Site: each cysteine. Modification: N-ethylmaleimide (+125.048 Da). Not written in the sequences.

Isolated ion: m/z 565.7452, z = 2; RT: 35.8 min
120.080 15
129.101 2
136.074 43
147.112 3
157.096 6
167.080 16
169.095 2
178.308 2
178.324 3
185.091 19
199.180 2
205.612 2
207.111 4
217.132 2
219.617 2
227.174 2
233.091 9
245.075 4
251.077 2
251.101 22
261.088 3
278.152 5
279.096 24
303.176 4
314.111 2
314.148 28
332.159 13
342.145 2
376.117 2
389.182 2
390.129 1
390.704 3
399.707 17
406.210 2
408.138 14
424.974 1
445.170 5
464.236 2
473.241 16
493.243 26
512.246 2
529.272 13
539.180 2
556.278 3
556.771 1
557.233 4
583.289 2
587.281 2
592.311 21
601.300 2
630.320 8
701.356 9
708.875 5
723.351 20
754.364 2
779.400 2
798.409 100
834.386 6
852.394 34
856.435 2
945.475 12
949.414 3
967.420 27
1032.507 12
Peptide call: YDEMVSQMK, probability 99%
Modifications: none; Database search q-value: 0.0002; Measured neutral mass: 1129.476 Da
Ions assigned: 129.101 [y1-H2O], 136.074 [immonium Y], 147.112 [y1], 245.075 [int. DE], 251.101 [a2], 261.088 [b2-H2O], 278.152 [y2], 279.096 [b2], 376.117 [int. DEM], 389.182 [y3-NH3], 390.129 [b3-H2O], 406.210 [y3], 408.138 [b3], 493.243 [y4], 539.180 [b4], 557.233 [prec-NH3++], 592.311 [y5], 723.351 [y6], 834.386 [y7-H2O], 852.394 [y7], 949.414 [y8-H2O], 967.420 [y8]

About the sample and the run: Species in the dataset: Yarrowia lipolytica and Rhodotorula toruloides. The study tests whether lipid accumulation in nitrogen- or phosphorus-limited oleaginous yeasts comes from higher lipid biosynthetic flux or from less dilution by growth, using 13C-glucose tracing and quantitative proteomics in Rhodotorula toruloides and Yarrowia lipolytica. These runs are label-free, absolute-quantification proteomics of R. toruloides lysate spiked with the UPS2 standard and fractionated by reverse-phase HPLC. Conditions of this sample: strain: IFO0880; material: cells; method: label-free data-dependent acquisition, Orbitrap Fusion Lumos. Digestion: trypsin. The experiment used HCD for fragmentation.